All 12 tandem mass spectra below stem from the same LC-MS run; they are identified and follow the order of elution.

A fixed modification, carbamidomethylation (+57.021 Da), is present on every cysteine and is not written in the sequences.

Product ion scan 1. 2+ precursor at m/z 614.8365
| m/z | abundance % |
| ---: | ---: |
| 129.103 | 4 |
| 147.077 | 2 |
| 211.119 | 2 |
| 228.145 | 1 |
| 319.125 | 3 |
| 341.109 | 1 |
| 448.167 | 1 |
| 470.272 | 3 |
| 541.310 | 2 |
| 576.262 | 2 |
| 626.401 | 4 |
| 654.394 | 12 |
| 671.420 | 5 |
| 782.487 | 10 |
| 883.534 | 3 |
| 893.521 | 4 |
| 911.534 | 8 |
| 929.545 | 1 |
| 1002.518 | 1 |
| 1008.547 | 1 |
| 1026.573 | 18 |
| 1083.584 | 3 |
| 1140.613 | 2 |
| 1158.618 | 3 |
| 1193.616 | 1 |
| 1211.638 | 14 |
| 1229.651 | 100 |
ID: ARLEALKENGGA, very strong
Chemical formula: C51H89N17O18 | Theoretical neutral mass: 1227.6571 Da | Precursor error: +1.1 ppm | Order not fixed by the main ion series: A1-R2, L3-E4, N9-G10, G11-A12
Matched peaks:
147.077 y2
211.119 b2-NH3
228.145 b2
470.272 b4
541.310 b5
626.401 a6
654.394 b6
782.487 b7
883.534 a8
893.521 b8-H2O
911.534 b8
1008.547 b9-NH3

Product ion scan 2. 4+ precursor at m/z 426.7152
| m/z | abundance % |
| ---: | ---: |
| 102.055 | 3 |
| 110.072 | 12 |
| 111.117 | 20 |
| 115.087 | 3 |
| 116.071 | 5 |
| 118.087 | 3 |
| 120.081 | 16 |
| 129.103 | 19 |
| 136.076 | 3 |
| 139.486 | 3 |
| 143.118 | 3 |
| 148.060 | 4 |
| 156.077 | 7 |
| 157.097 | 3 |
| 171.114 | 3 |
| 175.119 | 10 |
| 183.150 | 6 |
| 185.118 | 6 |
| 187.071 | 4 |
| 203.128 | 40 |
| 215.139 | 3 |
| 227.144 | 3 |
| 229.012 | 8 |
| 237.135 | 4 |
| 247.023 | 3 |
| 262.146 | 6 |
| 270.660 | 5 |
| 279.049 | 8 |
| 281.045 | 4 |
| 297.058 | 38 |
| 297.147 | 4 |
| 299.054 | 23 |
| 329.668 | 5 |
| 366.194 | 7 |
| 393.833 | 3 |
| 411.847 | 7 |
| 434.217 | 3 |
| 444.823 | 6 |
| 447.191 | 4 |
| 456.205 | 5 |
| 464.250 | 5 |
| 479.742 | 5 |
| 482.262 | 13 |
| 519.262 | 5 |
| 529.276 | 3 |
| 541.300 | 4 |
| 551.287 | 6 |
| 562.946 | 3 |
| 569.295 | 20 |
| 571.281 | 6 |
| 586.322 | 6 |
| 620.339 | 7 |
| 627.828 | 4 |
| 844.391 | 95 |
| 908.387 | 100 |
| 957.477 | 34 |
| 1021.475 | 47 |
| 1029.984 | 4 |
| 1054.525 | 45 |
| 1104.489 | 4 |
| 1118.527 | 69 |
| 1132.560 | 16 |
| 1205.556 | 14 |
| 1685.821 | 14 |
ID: QEKLSPLGEEM(ox)RDR, strong
Chemical formula: C69H118N22O26S | Theoretical neutral mass: 1702.8308 Da | Precursor error: +0.5 ppm | Order not fixed by the main ion series: Q1-L4, G8-E10, M11-D13
Matched peaks:
102.055 imm(E)
175.119 y1
297.147 y4++
482.262 b4-NH3
569.295 b5-NH3
586.322 b5
844.391 y7-CH4SO
908.387 y7
957.477 y8-CH4SO
1021.475 y8
1054.525 y9-CH4SO
1118.527 y9
1205.556 y10

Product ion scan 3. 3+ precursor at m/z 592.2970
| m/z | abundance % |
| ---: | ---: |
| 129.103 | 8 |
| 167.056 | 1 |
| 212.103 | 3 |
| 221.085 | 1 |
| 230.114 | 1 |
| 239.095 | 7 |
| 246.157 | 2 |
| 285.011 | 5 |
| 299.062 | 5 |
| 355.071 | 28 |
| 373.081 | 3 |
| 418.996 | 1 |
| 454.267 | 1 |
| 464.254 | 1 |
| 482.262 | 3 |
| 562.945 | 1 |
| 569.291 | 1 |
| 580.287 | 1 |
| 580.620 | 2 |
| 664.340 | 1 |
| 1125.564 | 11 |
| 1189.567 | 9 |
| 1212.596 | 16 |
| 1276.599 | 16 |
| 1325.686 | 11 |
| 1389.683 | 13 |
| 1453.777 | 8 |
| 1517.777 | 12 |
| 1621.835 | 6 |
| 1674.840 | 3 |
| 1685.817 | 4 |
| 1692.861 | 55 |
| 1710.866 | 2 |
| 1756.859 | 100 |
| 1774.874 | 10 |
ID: QEKLSPLGEEM(ox)RDRA, strong
Chemical formula: C72H123N23O27S | Theoretical neutral mass: 1773.8679 Da | Precursor error: +0.7 ppm | Order not fixed by the main ion series: Q1-E2, P6-D13, R14-A15
Matched peaks:
230.114 a2
246.157 y2
482.262 b4-NH3
569.291 b5-NH3
1125.564 y10-CH4SO
1189.567 y10
1212.596 y11-CH4SO
1276.599 y11
1325.686 y12-CH4SO
1389.683 y12
1453.777 y13-CH4SO
1517.777 y13
1621.835 b14-CH4SO
1774.874 parent

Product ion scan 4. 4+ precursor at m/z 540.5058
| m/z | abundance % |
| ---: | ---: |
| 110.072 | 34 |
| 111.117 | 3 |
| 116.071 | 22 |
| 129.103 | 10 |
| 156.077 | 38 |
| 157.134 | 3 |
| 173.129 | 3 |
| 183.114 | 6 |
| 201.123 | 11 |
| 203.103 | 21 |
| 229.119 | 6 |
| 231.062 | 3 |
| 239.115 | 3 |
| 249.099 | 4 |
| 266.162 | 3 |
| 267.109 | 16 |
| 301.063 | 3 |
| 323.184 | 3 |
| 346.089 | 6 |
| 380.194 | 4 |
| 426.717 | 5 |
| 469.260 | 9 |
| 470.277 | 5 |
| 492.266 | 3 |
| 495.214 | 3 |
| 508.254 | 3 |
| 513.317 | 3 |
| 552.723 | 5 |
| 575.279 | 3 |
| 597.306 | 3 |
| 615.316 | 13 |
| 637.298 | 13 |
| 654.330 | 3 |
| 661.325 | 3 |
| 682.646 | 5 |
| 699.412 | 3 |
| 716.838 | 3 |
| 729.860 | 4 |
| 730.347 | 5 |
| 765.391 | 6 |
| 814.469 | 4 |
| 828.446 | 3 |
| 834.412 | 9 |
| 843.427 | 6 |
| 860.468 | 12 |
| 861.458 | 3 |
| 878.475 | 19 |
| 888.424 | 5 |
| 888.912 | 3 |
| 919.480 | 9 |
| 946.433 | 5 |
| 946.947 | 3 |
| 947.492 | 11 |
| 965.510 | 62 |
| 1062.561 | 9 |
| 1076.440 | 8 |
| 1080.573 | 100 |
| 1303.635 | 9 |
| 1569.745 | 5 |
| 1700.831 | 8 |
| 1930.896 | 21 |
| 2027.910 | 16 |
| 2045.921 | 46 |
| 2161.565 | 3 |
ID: LDDDLEHQGGHVLDHGHKH, very strong
Chemical formula: C91H135N31O31 | Theoretical neutral mass: 2157.9940 Da | Precursor error: +0.0 ppm | Order not fixed by the main ion series: L5-E6, G9-V12, H15-K18
Matched peaks:
110.072 imm(H)
156.077 y1
201.123 a2
229.119 b2
266.162 y2-H2O
323.184 int(GHK)
346.089 int(DDD)
380.194 int(LEH)
508.254 int(LEHQ)
597.306 y11++
615.316 y5
661.325 y12++
682.646 y18+++
729.860 y13++
730.347 y6
843.427 y7
1303.635 y12-H2O
1569.745 y14-H2O
1700.831 y15
1930.896 y17
2027.910 y18-H2O
2045.921 y18

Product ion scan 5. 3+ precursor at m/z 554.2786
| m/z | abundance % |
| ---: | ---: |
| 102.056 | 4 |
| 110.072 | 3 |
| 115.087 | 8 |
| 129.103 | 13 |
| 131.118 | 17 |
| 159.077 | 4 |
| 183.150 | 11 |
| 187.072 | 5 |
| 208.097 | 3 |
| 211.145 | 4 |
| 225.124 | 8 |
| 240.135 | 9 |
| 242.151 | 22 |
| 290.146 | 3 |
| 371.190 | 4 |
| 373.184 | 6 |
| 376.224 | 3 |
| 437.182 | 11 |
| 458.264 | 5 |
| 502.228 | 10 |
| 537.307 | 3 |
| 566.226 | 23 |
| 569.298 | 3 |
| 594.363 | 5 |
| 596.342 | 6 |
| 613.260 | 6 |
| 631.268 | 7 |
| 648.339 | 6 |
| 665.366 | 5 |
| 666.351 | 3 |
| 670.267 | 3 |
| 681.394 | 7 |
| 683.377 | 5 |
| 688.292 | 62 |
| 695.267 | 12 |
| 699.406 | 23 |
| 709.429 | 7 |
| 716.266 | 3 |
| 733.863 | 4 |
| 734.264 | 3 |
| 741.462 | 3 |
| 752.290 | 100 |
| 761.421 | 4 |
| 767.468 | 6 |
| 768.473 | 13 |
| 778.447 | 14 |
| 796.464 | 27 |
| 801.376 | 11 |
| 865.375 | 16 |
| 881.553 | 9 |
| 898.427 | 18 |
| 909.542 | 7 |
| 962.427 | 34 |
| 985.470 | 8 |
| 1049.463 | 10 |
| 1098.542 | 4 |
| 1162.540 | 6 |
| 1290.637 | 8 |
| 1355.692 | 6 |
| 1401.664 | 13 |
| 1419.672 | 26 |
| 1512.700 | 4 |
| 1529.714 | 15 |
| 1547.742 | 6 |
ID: LQEKLSPLGEEM(ox)RD, very strong
Chemical formula: C69H117N19O26S | Theoretical neutral mass: 1659.8138 Da | Precursor error: +0.1 ppm | Order not fixed by the main ion series: R13-D14
Matched peaks:
102.056 imm(E)
159.077 int(GE-CO)
183.150 int(PL-CO)
187.072 int(GE)
211.145 int(PL)
225.124 b2-NH3
242.151 b2
290.146 y2
371.190 b3
373.184 y3-CH4SO
437.182 y3
458.264 int(EKLS)
502.228 y4-CH4SO
566.226 y4
594.363 b5-H2O
631.268 y5-CH4SO
681.394 b6-H2O
688.292 y6-CH4SO
695.267 y5
699.406 b6
752.290 y6
778.447 b7-H2O
796.464 b7
801.376 y7-CH4SO
865.375 y7
881.553 a8
898.427 y8-CH4SO
909.542 b8
962.427 y8
1049.463 y9
1098.542 y10-CH4SO
1162.540 y10
1290.637 y11
1355.692 y12-CH4SO
1401.664 y12-H2O
1419.672 y12
1547.742 y13

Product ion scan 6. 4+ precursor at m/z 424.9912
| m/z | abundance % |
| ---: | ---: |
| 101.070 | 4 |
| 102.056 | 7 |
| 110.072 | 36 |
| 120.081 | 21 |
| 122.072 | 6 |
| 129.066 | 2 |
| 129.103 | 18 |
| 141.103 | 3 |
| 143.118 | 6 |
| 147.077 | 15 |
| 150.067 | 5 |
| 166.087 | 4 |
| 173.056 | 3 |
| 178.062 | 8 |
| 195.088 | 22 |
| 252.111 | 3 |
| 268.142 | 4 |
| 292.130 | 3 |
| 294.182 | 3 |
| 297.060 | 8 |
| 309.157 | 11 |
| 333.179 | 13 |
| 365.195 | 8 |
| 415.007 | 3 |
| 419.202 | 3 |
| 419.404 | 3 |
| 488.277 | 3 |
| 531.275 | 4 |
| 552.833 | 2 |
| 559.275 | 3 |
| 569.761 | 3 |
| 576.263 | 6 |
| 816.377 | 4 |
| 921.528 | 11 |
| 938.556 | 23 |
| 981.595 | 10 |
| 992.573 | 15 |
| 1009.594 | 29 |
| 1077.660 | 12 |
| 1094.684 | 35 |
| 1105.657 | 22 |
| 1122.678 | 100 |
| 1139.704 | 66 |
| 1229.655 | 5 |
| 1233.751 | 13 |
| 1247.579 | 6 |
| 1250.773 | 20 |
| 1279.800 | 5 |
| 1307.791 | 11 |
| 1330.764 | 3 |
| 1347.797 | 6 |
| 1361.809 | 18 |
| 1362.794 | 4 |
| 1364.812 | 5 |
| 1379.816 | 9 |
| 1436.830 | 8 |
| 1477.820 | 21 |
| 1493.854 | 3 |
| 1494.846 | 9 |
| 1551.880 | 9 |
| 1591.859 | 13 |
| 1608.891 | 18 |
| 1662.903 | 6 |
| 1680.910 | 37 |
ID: QRLAARLEALKENGGA, strong
Chemical formula: C71H125N25O23 | Theoretical neutral mass: 1695.9380 Da | Precursor error: -1.4 ppm | Order not fixed by the main ion series: Q1-E8, G15-A16
Matched peaks:
101.070 a1
102.056 imm(E)
129.066 y2-H2O
147.077 y2
268.142 b2-NH3
552.833 b10-H2O++
921.528 b8-NH3
938.556 b8
981.595 a9
992.573 b9-NH3
1009.594 b9
1094.684 a10
1105.657 b10-NH3
1122.678 b10
1233.751 b11-NH3
1250.773 b11
1361.809 b12-H2O
1362.794 b12-NH3
1379.816 b12
1493.854 b13

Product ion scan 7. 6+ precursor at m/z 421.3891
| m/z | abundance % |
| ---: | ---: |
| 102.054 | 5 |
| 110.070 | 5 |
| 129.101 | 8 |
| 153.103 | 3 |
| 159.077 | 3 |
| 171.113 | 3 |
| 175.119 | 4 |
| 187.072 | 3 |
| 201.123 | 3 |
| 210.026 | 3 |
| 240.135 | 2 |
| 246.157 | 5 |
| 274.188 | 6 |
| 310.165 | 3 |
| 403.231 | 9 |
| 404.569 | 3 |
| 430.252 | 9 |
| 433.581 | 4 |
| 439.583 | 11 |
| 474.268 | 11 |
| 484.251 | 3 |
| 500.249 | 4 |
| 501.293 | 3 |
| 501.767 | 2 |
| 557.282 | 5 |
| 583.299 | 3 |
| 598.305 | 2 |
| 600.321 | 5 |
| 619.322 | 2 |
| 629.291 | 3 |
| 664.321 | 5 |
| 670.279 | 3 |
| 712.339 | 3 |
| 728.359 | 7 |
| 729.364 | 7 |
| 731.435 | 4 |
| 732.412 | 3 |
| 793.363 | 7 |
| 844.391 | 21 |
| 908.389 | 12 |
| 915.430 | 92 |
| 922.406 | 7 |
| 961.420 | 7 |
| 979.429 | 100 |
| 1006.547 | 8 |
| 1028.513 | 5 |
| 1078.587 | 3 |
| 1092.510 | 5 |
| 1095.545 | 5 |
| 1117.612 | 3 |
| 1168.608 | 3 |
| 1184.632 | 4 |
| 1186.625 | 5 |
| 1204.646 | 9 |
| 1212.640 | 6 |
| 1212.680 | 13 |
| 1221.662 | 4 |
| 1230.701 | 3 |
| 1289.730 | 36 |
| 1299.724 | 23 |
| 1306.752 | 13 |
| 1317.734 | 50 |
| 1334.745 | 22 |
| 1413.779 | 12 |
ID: QKLHELQEKLSPLGEEM(ox)RDRA, strong
Chemical formula: C106H179N33O36S | Theoretical neutral mass: 2522.2911 Da | Precursor error: -0.1 ppm | Order not fixed by the main ion series: Q1-S11, M17-D19, R20-A21
Matched peaks:
102.054 imm(E)
110.070 imm(H)
240.135 b2-NH3
246.157 y2
310.165 b5-NH3++
600.321 y5-CH4SO
619.322 b5-NH3
664.321 y5
729.364 y6-CH4SO
732.412 b6-NH3
793.363 y6
915.430 y8-CH4SO
922.406 y7
961.420 y8-H2O
979.429 y8
1028.513 y9-CH4SO
1092.510 y9
1117.612 b9-NH3
1306.752 a11
1334.745 b11
1413.779 b12-H2O

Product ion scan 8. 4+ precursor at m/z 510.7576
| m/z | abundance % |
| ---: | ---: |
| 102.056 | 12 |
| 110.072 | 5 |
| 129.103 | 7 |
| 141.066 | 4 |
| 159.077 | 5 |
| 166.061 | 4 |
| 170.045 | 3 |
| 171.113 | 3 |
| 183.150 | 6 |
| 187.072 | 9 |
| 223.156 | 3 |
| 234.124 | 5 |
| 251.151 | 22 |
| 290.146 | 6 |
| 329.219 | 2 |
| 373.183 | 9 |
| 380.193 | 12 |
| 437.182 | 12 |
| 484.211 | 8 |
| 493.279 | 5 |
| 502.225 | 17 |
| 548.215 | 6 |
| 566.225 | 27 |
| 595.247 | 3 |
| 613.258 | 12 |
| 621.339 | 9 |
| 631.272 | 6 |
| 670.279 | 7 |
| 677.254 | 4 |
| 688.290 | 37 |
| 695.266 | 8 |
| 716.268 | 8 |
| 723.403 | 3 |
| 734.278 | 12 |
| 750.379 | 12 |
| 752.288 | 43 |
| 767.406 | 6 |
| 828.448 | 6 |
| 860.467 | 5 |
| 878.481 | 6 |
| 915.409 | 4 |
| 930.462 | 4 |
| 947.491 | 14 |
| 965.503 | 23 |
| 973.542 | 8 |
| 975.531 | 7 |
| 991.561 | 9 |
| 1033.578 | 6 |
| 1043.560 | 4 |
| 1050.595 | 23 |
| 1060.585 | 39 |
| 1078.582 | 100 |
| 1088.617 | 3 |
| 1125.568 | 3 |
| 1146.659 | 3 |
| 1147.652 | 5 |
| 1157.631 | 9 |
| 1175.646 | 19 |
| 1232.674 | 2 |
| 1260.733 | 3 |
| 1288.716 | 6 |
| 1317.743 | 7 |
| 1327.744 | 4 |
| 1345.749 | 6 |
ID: LHELQEKLSPLGEEM(ox)RD, very strong
Chemical formula: C86H142N24O31S | Theoretical neutral mass: 2038.9994 Da | Precursor error: +0.9 ppm | Order not fixed by the main ion series: L1-H2, R16-D17
Matched peaks:
102.056 imm(E)
110.072 imm(H)
159.077 int(GE-CO)
171.113 int(LG)
187.072 int(GE)
223.156 a2
251.151 b2
290.146 y2
329.219 int(KLS)
373.183 y3-CH4SO
380.193 b3
437.182 y3
493.279 b4
502.225 y4-CH4SO
548.215 y4-H2O
566.225 y4
621.339 b5
631.272 y5-CH4SO
677.254 y5-H2O
688.290 y6-CH4SO
695.266 y5
734.278 y6-H2O
750.379 b6
752.288 y6
860.467 b7-H2O
878.481 b7
973.542 b8-H2O
991.561 b8
1050.595 a9
1060.585 b9-H2O
1078.582 b9
1147.652 a10
1157.631 b10-H2O
1175.646 b10
1260.733 a11
1288.716 b11
1327.744 b12-H2O
1345.749 b12

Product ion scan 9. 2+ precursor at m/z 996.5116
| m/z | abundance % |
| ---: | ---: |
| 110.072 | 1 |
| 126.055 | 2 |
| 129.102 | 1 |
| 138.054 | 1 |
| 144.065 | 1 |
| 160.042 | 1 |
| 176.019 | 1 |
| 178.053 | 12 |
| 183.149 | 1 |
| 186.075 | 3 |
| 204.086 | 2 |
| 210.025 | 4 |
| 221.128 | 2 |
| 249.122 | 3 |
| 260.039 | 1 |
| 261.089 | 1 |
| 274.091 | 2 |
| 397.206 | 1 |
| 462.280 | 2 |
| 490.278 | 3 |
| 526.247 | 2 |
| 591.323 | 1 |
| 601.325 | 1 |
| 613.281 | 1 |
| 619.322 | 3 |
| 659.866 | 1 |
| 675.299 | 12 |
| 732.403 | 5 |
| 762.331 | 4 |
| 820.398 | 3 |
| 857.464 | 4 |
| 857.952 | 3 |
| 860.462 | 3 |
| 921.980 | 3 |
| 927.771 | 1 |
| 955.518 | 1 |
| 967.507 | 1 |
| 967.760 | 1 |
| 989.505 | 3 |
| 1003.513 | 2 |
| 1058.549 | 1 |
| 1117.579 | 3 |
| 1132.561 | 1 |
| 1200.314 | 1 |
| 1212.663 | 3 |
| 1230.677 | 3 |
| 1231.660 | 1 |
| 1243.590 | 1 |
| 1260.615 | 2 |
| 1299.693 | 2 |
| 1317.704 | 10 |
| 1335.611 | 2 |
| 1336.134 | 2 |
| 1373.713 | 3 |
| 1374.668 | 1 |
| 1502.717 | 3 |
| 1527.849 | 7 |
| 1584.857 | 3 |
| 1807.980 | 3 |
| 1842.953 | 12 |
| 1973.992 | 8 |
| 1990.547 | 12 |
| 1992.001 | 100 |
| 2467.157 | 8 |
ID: (pyro)-QKLHELQEKLSPLGEEM, very strong
Chemical formula: C87H142N22O29S | Theoretical neutral mass: 1991.0034 Da | Precursor error: +2.6 ppm | Order not fixed by the main ion series: Q1-L3, P12-L13
Matched peaks:
110.072 imm(H)
261.089 y2-H2O
397.206 int(PLGE)
462.280 a4
490.278 b4
526.247 int(PLGEE)
591.323 a5
619.322 b5
675.299 y6
732.403 b6
762.331 y7
820.398 y14++
857.464 b15++
860.462 b7
921.980 b16++
989.505 b8
1003.513 y9
1117.579 b9
1132.561 y10
1212.663 b10-H2O
1230.677 b10
1243.590 y11-NH3
1260.615 y11
1299.693 b11-H2O
1317.704 b11
1373.713 y12
1502.717 y13
1527.849 b13
1584.857 b14
1842.953 b16
1992.001 parent

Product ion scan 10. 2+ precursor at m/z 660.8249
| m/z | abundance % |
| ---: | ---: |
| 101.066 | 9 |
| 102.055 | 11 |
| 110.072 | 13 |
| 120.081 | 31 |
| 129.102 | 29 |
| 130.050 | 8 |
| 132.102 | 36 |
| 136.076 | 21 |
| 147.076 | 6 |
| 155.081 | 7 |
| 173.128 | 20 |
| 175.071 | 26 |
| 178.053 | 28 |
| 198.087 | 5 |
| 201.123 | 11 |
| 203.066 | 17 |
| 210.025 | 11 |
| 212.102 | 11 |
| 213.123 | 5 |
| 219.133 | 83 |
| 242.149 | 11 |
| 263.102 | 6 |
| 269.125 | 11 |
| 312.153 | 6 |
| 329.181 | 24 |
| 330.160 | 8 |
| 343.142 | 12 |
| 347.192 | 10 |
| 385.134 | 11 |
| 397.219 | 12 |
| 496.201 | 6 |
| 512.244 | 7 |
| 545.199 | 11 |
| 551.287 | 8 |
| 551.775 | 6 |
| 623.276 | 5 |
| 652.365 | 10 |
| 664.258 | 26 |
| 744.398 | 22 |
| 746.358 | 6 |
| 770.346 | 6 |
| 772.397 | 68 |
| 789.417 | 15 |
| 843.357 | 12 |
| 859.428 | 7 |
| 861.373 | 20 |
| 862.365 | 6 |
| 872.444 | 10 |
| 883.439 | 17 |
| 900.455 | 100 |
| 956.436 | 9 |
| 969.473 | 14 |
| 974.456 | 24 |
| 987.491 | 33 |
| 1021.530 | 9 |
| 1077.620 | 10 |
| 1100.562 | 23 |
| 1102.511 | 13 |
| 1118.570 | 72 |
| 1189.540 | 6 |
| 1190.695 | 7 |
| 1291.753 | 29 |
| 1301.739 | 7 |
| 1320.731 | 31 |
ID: DSPGNKDFLQSL, very strong
Chemical formula: C57H89N15O21 | Theoretical neutral mass: 1319.6357 Da | Precursor error: -0.4 ppm | Order not fixed by the main ion series: D1-S2, G4-F8
Matched peaks:
120.081 imm(F)
132.102 y1
175.071 a2
201.123 y2-H2O
203.066 b2
219.133 y2
269.125 int(PGN)
329.181 y3-H2O
347.192 y3
397.219 int(PGNK)
512.244 int(PGNKD)
551.287 y10-NH3++
843.357 b8-H2O
861.373 b8
956.436 b9-H2O
974.456 b9
1021.530 y9
1100.562 y10-H2O
1102.511 b10
1189.540 b11

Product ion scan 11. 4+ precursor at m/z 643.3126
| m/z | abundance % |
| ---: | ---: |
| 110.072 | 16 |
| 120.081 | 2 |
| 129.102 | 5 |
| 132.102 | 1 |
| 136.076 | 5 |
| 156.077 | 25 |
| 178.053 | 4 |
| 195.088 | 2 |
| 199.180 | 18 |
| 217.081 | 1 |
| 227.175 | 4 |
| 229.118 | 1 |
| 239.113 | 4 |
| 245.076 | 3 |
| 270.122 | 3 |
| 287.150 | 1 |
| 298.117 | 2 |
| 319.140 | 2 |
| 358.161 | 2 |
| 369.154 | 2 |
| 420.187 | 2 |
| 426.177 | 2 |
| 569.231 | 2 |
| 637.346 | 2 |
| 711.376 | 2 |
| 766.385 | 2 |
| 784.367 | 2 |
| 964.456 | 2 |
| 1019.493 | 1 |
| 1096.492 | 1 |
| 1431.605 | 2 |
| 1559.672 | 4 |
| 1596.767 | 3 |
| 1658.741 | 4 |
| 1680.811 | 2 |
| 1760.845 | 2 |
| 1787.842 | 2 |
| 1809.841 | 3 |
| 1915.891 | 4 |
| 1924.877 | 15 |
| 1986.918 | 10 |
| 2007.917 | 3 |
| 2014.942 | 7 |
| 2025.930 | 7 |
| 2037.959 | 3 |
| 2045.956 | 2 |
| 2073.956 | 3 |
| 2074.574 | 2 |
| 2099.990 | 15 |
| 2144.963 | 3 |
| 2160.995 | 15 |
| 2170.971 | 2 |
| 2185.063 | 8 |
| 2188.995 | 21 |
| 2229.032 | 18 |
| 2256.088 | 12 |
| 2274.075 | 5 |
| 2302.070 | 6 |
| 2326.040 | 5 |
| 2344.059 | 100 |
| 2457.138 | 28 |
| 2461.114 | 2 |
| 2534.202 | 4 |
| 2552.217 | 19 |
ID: IIDELFQDRFFTREPQDTYH, strong
Chemical formula: C117H168N30O36 | Theoretical neutral mass: 2569.2238 Da | Precursor error: -1.0 ppm | Order not fixed by the main ion series: F6-D17
Matched peaks:
110.072 imm(H)
120.081 imm(F)
136.076 imm(Y)
156.077 y1
199.180 a2
217.081 int(DT)
227.175 b2
229.118 int(ID)
245.076 int(DE)
319.140 y2
358.161 int(IDE)
420.187 y3
1986.918 y15
2099.990 y16
2229.032 y17
2326.040 y18-H2O
2344.059 y18
2457.138 y19

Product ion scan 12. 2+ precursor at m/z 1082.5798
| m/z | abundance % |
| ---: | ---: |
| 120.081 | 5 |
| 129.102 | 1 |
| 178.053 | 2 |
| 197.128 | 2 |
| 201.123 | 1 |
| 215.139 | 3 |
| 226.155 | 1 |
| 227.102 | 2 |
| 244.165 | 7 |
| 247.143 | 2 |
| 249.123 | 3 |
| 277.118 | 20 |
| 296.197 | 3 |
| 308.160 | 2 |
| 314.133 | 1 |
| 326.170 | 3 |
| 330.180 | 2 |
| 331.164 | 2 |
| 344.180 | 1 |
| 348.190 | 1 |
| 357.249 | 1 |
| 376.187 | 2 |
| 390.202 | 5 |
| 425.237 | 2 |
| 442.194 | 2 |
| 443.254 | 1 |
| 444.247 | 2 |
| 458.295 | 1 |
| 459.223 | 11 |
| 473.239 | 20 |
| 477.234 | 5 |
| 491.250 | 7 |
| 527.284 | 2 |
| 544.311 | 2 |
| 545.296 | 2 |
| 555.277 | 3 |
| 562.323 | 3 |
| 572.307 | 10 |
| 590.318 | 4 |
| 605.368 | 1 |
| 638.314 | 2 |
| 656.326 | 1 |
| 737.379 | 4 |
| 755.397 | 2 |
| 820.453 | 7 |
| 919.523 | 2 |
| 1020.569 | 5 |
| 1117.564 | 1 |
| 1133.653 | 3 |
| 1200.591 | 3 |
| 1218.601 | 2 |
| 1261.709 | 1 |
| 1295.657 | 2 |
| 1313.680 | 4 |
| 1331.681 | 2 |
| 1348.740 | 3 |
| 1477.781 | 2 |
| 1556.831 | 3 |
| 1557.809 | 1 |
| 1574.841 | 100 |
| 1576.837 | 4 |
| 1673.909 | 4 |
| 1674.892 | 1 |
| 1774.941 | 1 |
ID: FEITVPESQLTVSQFTLPK, very strong
Chemical formula: C100H158N22O31 | Theoretical neutral mass: 2163.1463 Da | Precursor error: -0.6 ppm | Order not fixed by the main ion series: F1-E2, S13-Q14, P18-K19
Matched peaks:
120.081 imm(F)
129.102 y1-H2O
197.128 int(VP)
201.123 int(TV)
215.139 int(IT)
226.155 y2-H2O
227.102 int(PE)
244.165 y2
249.123 a2
277.118 b2
308.160 int(VPE-H2O)
314.133 int(PES)
326.170 int(VPE)
344.180 int(EIT)
357.249 y3
390.202 b3
442.194 int(PESQ)
458.295 y4
473.239 b4-H2O
491.250 b4
555.277 int(PESQL)
562.323 a5
572.307 b5-H2O
590.318 b5
605.368 y5
656.326 int(PESQLT)
820.453 y7
919.523 y8
1020.569 y9
1133.653 y10
1261.709 y11
1348.740 y12
1477.781 y13
1556.831 y14-H2O
1557.809 y14-NH3
1574.841 y14
1673.909 y15
1774.941 y16

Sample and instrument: The analysed material came from Homo sapiens. Sample details: material: serum. Measurement was carried out with no protease digestion. Instrument used: Q Exactive.